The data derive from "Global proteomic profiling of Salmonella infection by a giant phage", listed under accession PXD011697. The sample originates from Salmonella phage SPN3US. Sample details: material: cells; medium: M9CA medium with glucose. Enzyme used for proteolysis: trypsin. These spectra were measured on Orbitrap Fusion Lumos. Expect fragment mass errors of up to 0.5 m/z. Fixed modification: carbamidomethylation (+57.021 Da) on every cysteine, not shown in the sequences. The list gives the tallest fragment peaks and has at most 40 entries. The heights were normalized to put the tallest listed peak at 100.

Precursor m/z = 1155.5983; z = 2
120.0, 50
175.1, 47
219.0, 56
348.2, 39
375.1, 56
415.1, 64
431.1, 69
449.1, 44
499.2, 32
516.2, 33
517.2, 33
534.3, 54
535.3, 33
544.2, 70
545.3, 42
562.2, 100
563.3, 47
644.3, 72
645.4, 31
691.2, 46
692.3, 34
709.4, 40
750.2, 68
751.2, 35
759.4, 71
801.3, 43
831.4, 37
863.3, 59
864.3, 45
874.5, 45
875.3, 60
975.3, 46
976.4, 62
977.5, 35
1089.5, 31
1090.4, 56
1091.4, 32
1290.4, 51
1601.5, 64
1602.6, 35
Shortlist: {"FAETLFPTITVDTN[Deamidated]DVGITVR": "98%"}
Mods: deamidation on N14
Elemental formula: C104H164N24O35
Matched intensity: 52%
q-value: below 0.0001
Protein match: Putative major capsid protein (SPN3US_0075, G5DEG8)
Organism: Salmonella phage
Observed mass: 2309.182 Da
What each peak is:
* 562.2 = b5+
* 644.3 = y6+
* 759.4 = y7+
* 544.2 = b5-H2O+
* 431.1 = b4-H2O+
* 375.1 = y3+
* 219.0 = b2+
* 1090.4 = y10+
* 175.1 = y1+
* 563.3 = b5+ iso1
* 975.3 = y9+
* 691.2 = b6-H2O+
* 874.5 = y8+
* 449.1 = b4+
* 801.3 = y15++
* 545.3 = y5+
* 709.4 = b6+
* 1091.4 = y10+ iso1
* 645.4 = y6+ iso1